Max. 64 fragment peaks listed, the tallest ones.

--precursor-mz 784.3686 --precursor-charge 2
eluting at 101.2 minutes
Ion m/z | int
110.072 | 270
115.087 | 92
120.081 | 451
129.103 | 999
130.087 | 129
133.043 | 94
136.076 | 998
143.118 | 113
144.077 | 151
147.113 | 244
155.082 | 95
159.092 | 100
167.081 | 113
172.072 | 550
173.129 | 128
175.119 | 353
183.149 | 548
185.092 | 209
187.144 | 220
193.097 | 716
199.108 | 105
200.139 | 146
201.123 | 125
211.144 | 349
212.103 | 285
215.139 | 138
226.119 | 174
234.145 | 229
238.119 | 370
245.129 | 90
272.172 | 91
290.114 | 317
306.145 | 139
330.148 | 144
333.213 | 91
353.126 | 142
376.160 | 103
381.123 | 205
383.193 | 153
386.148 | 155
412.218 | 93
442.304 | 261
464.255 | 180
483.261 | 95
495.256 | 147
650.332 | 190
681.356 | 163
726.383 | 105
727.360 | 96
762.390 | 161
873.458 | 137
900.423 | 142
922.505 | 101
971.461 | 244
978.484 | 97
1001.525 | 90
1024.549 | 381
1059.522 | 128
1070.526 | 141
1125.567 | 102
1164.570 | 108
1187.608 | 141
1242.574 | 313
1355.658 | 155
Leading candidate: [+57.0215]-GGMTYQFYVMVSK 80%
Measured neutral mass: 1566.723 Da
Annotated peaks: 147.113 [y1] | 234.145 [y2] | 333.213 [y3] | 464.255 [y4] | 726.383 [y6] | 873.458 [y7] | 1001.525 [y8] | 1164.570 [y9] | 727.360 [y12^2+] | 172.072 [b2] | 129.103 [y1-18] | 130.087 [y1-17] | 386.148 [b4-18] | 144.077 [a2] | 120.081 [Imm-F] | 136.076 [Imm-Y]

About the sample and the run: The sample derives from Tenebrio molitor. Digestion enzyme: trypsin. The instrument was Q Exactive HF, and the fragmentation method was HCD.